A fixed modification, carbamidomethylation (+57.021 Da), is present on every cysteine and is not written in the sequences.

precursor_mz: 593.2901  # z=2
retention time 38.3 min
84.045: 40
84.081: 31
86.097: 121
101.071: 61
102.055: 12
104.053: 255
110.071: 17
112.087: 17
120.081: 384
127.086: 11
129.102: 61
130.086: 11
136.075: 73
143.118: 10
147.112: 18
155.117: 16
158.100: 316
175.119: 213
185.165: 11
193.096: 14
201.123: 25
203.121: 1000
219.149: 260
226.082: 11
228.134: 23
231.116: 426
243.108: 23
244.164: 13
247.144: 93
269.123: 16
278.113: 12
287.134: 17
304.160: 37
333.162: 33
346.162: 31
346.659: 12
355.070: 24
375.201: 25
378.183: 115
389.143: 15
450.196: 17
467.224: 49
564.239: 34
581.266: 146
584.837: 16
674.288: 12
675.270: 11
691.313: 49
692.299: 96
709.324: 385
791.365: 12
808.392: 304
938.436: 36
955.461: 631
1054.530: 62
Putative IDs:
#1 MVFVQNYER | very strong
Modified residues: none
Monoisotopic mass: 1184.5648 Da
Precursor error: +0.7 ppm
Backbone bonds with an ion: 8 of 8
Source protein: Uncharacterized protein (PTTT1_LOCUS30580, A0A8J9X5B4)
Organism: Phaeodactylum tricornutum
Observed mass: 1184.566 Da
Stretches of unproven order: none
Interpreted peaks:
- y(1), 175.119
- y(2), 304.160
- y(3), 467.224
- y(4), 581.266
- y(5), 709.324
- y(6), 808.392
- y(7), 955.461
- y(8), 1054.530
- b(2), 231.116
- b(3), 378.183
- y(2)-17, 287.134
- y(3)-17, 450.196
- y(4)-17, 564.239
- y(5)-18, 691.313
- y(5)-17, 692.299
- y(5)-18^2, 346.162
- y(6)-17, 791.365
- y(7)-17, 938.436
- a(2), 203.121
- internal-VF-28, 219.149
- internal-VQ, 228.134
- internal-QN, 243.108
- internal-VF, 247.144
- internal-NY, 278.113
- internal-FVQ, 375.201
- imm E-18, 84.045
- imm Q, 101.071
- imm E, 102.055
- imm M, 104.053
- imm R-17, 112.087
- imm F, 120.081
- imm Y, 136.075

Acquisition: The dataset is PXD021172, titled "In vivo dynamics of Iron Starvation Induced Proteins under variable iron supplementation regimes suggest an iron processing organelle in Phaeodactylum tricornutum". Sampled organism(s): Phaeodactylum tricornutum. The sample: material: cells. Protease used: trypsin. The peptides were measured on Q Exactive Plus.